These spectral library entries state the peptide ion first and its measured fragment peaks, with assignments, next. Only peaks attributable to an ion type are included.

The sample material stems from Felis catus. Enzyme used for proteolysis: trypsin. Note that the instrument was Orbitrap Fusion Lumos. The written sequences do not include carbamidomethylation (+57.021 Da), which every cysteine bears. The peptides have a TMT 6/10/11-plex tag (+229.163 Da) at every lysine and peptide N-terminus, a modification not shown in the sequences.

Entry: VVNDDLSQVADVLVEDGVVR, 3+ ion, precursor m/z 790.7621
101.071;4 = Imm-Q,
175.118;10 = y1,
185.164;2 = int. VL-CO,
198.087;2 = int. SQ-H2O,
213.159;2 = int. VL,
216.097;13 = int. SQ,
230.169;2 = intact tag,
257.160;4 = y2-NH3,
274.187;4 = y2,
286.139;7 = int. VAD,
315.165;2 = int. SQV,
328.186;2 = int. DVL,
329.238;8 = b1,
373.255;2 = y3,
399.223;2 = int. ADVL,
401.166;2 = int. VEDG,
414.197;2 = int. QVAD,
428.306;9 = b2,
430.276;38 = y4,
542.348;7 = b3,
545.303;13 = y5,
656.334;2 = y6-H2O,
657.375;13 = b4,
674.345;21 = y6,
755.381;2 = b5-NH3,
772.401;100 = b5,
857.488;3 = a6,
885.484;41 = b6,
886.494;45 = y8,
944.522;2 = a7,
954.505;16 = b7-H2O,
972.516;19 = b7,
985.564;18 = y9,
1072.579;3 = a8,
1082.565;7 = b8-H2O,
1100.581;45 = b8,
1153.614;2 = y11-H2O,
1171.626;33 = y11,
1199.640;3 = b9,
1385.703;6 = b11
Estimated probability: 98%

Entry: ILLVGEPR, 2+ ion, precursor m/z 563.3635
158.092;3 = y1-NH3,
175.118;21 = y1,
230.170;39 = intact tag,
255.145;21 = y2-NH3,
272.171;100 = y2,
315.259;14 = a1,
343.254;22 = b1,
456.337;17 = b2,
458.232;3 = y4,
541.426;5 = a3,
557.303;4 = y5,
569.421;29 = b3,
640.494;3 = a4,
668.490;19 = b4,
670.386;9 = y6,
725.510;20 = b5,
783.471;21 = y7,
826.558;19 = a6,
854.553;60 = b6
Estimated probability: 99%